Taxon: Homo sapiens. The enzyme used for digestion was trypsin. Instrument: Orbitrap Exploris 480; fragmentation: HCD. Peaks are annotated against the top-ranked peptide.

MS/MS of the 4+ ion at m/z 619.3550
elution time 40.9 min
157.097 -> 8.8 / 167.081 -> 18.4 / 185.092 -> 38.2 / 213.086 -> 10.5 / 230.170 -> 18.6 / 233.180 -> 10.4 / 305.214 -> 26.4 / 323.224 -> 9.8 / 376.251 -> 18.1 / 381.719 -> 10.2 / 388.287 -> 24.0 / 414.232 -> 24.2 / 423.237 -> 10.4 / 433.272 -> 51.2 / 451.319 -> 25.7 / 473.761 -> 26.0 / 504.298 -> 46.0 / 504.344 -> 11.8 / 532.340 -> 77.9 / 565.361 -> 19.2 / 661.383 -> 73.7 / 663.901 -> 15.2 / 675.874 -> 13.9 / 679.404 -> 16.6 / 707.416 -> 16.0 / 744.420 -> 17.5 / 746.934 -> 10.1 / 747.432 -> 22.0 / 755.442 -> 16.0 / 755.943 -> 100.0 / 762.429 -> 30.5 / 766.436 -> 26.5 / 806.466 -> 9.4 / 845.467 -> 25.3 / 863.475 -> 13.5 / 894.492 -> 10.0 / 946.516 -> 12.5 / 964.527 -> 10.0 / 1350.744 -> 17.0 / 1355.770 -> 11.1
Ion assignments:
451.319,y1
565.361,y2
679.404,y3
766.436,y4
894.492,y5
663.901,y6^2+
707.416,y7^2+
755.943,y8^2+
504.298,y8^3+
806.466,y9^2+
376.251,b1
433.272,b2
532.340,b3
661.383,b4
762.429,b5
863.475,b6
964.527,b7
746.934,y8-H2O^2+
747.432,y8-NH3^2+
744.420,b5-H2O
845.467,b6-H2O
946.516,b7-H2O
504.344,a3
157.097,int. GV
167.081,int. PS-H2O
185.092,int. PS
305.214,intact tag
Likeliest peptide: (tmtpro)-AGVETTTPSK(tmtpro)QSNNK(tmtpro)
Match confidence: 0.99
Modifications: a TMTpro tag on the N-terminus, a TMTpro tag on K10 and a TMTpro tag on K15
Explained intensity: 79%
Cleavages seen: 14 of 14
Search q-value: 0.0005
Neutral mass: 2473.391 Da